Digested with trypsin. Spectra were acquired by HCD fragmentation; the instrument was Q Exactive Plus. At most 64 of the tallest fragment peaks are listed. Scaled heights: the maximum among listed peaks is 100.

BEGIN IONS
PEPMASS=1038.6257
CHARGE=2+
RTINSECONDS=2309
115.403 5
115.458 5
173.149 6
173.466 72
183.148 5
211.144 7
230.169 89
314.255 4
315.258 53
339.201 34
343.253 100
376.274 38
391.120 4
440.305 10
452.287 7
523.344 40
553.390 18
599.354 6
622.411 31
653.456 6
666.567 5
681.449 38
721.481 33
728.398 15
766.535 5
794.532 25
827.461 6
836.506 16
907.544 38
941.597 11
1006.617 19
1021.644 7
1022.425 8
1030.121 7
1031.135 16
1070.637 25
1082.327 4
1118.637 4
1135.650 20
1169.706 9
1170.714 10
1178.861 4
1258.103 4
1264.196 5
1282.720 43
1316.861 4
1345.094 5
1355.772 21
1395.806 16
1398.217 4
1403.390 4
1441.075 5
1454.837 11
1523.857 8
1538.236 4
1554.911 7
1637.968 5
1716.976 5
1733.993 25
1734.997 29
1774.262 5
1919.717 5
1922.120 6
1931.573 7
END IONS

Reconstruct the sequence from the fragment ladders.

The precursor's neutral mass is 2075.237 Da, given m/z 1038.6257 and charge 2+.

Here is the y series, read from the C-terminus and starting from water plus a proton (19.018):
y1 376.274: +357.256 = K(+229.16)
y2 523.344: +147.070 = F
y3 622.411: +99.067 = V
y4 721.481: +99.070 = V
y5 836.506: +115.025 = D
y6 907.544: +71.038 = A
y7 1006.617: +99.073 = V
y8 1135.650: +129.033 = E
y9 1282.720: +147.070 = F
y10 1395.806: +113.086 = L/I
y11 1523.857: +128.051 = Q
y13 1733.993: +210.136 = a gap consistent with L/I + P
Between the last y ion and the whole peptide (MH+): 342.25 = L/I with the terminal +229.16

The b ions, taken from the N-terminus, build up from a proton (1.007):
b1 343.253: +342.246 = L/I with the terminal +229.16
b2 440.305: +97.052 = P
b3 553.390: +113.085 = L/I
b4 681.449: +128.059 = Q
b5 794.532: +113.083 = L/I
b6 941.597: +147.065 = F
b7 1070.637: +129.040 = E
b8 1169.706: +99.069 = V
b? 1355.772: +186.066 = a gap consistent with W, or A + D, or E + G
b? 1454.837: +99.065 = V
The whole peptide (MH+ - H2O) lies 603.40 above the last b ion, matching an unresolved gap

Peptide match [TMT6plex]-LPLQIFEVADVVFK[TMT6plex]; calc. mass 2075.244 Da. The mass differences alone cannot distinguish L from I.

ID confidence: almost certain, 99%
Peak identities: 343.25 -> b1 | 230.17 -> cleaved tag | 315.26 -> a1 | 1282.72 -> y9 | 523.34 -> y2 | 907.54 -> y6 | 376.27 -> y1 | 681.45 -> b4 | 339.20 -> internal PLQ | 721.48 -> y4 | 622.41 -> y3 | 1735.00 -> y13 iso1 | 1070.64 -> b7 | 794.53 -> b5 | 1733.99 -> y13 | 1355.77 -> b10 | 1135.65 -> y8 | 1006.62 -> y7 | 553.39 -> b3 | 836.51 -> y5 | 1395.81 -> y10 | 728.40 -> internal PLQIFE | 1454.84 -> b11 | 941.60 -> b6 | 440.31 -> b2 | 1170.71 -> b8 iso1 | 1169.71 -> b8 | 1523.86 -> y11 | 452.29 -> internal PLQI | 1030.12 -> precursor-NH3^2 | 211.14 -> internal PL | 599.35 -> internal PLQIF | 653.46 -> a4 | 183.15 -> internal PL-CO | 766.54 -> a5 | 1716.98 -> y13-NH3 | 1118.64 -> y8-NH3